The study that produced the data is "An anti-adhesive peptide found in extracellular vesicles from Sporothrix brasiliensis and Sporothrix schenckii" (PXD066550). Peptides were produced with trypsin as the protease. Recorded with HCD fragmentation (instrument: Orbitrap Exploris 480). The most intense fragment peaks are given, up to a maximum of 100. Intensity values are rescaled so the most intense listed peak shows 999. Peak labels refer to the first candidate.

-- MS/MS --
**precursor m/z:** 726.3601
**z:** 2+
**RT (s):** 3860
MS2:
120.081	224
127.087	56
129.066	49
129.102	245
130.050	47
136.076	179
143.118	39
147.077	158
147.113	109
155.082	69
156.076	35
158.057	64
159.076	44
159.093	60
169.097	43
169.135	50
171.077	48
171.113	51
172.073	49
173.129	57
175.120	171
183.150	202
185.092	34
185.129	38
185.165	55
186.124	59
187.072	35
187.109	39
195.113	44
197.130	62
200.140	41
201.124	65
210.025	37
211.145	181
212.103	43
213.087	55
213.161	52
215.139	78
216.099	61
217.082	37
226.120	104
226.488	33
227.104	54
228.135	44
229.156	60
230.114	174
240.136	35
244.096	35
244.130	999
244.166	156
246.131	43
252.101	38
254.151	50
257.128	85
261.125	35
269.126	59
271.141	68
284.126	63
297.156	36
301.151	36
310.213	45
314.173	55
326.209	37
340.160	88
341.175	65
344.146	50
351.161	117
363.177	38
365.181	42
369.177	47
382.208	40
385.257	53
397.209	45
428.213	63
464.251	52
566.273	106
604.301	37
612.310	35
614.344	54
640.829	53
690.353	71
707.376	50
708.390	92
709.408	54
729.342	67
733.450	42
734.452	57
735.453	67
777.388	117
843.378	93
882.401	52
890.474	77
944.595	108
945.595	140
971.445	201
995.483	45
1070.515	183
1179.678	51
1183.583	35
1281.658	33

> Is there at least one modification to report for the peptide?
No reportable modification.

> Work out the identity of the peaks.
136.076: imm Y
172.073: b2
175.120: y1
252.101: b3-NH3
269.126: b3
365.181: b4-NH3
382.208: b4
464.251: b5-NH3
566.273: y4
640.829: y10^2
729.342: y5
843.378: y6
971.445: y7
1070.515: y8

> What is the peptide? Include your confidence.
#1 GNPLVQNYPYMR	confident

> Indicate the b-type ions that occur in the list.
b2, b3 and b4.

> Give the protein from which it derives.
Vacuolar protein sorting-associated protein 13 (VPS13, A0ABP0CE24, Sporothrix eucalyptigena), residues 2259 to 2270 (not unique: other genes encoding it, 1).

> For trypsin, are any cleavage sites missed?
Missed cleavages: none.

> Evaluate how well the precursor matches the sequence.
Expected m/z 726.3586; deviation +2.0 ppm.